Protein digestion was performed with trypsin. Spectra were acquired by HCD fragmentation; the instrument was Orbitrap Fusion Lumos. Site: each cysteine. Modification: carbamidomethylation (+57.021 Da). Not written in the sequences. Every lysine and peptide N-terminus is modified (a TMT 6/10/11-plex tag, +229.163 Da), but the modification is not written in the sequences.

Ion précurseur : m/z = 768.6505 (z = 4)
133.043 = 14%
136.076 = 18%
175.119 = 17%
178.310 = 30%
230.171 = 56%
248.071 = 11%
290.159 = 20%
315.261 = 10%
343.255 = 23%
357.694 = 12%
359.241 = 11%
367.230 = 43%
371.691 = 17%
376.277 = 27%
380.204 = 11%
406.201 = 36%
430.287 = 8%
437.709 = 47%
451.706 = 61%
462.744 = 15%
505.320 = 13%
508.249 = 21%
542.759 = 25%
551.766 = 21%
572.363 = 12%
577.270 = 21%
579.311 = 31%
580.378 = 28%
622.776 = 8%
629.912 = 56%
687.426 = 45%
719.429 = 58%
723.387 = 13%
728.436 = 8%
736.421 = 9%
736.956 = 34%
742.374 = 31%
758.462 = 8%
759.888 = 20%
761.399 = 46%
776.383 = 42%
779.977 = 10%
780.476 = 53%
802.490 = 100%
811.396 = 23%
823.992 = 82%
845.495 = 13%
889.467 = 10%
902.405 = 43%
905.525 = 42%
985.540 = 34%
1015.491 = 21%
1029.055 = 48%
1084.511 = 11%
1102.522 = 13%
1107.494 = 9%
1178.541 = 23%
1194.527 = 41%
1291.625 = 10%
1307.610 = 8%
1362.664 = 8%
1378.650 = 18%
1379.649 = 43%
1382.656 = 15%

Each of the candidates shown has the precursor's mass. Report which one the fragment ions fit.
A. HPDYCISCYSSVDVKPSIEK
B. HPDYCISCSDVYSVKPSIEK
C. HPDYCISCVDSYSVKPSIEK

Chosen: A (HPDYCISCYSSVDVKPSIEK). The counts of b and y ions that match are 23 for A, 19 for B and 19 for C.

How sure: 99%
Ions assigned: y1 at 376.277, y2 at 505.320, y5 at 802.490, y6^2+ at 580.378, y7^2+ at 629.912, y8^2+ at 687.426, y9^2+ at 736.956, y10^2+ at 780.476, y11^2+ at 823.992, y12^2+ at 905.525, y13^2+ at 985.540, y14^2+ at 1029.055, b1 at 367.230, b3 at 579.311, b3^2+ at 290.159, b4 at 742.374, b4^2+ at 371.691, b5 at 902.405, b5^2+ at 451.706, b6 at 1015.491, b6^2+ at 508.249, b7 at 1102.522, b7^2+ at 551.766, b7-H2O at 1084.511, b7-H2O^2+ at 542.759, b8-H2O^2+ at 622.776, int(SC) at 248.071, int(DVK) at 572.363, immonium C(cam) at 133.043, immonium Y at 136.076, intact tag at 230.171
Probable co-eluting peptide: LSACDLCEIAR [z=2] - y1 at 175.119, y3 at 359.241, b2 at 430.287, y6 at 761.399, b5 at 776.383, b6 at 889.467, y9 at 1107.494, b8 at 1178.541, y10 at 1194.527, b9 at 1291.625, b10 at 1362.664